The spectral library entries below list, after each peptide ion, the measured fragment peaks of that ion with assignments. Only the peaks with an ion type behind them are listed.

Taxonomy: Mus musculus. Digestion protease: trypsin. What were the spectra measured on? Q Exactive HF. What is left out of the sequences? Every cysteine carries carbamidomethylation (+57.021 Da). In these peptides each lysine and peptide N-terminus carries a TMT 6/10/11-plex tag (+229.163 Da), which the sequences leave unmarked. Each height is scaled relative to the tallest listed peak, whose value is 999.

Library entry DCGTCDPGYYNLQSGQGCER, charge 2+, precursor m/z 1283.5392
101.072 34 imm Q
112.087 49 imm R-NH3
133.043 38 imm C(cam)
136.076 143 imm Y
155.082 46 int. PG
158.093 54 y1-NH3
175.119 237 y1
218.060 38 int. CG
230.170 361 cleaved tag
278.114 45 int. YN
287.135 34 y2-NH3
304.162 42 y2
318.145 66 int. PGY
345.197 503 b1
441.175 46 int. YYN
447.167 51 y3-NH3
477.234 199 a2
481.208 34 int. PGYY
504.188 55 y4-NH3
505.228 185 b2
521.215 89 y4
534.256 46 a3
562.250 143 b3
595.252 44 int. PGYYN
635.303 153 a4
645.286 51 b4-H2O
663.298 146 b4
689.269 46 y6-NH3
706.296 110 y6
708.338 50 int. PGYYNL
776.298 37 y7-NH3
793.327 140 y7
795.335 157 a5
823.329 129 b5
904.361 43 y8-NH3
920.345 87 b6-H2O
921.394 72 y8
938.356 999 b6
1034.473 70 y9
1092.432 86 b8
1131.486 35 y10-NH3
1148.516 63 y10
1227.504 45 a9
1255.494 55 b9
1311.579 65 y11
1611.695 83 y14-NH3
1628.715 439 y14
Est. probability: 0.99

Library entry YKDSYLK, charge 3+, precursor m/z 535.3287
136.076 92 imm Y
230.170 999 cleaved tag
365.239 85 a1
376.276 368 y1
393.234 79 b1
433.263 311 b3^2+
476.780 65 b4^2+
489.360 149 y2
558.310 59 b5^2+
606.375 36 y6^2+
652.423 64 y3
739.456 190 y4
854.484 67 y5
865.521 31 b3
Est. probability: 0.99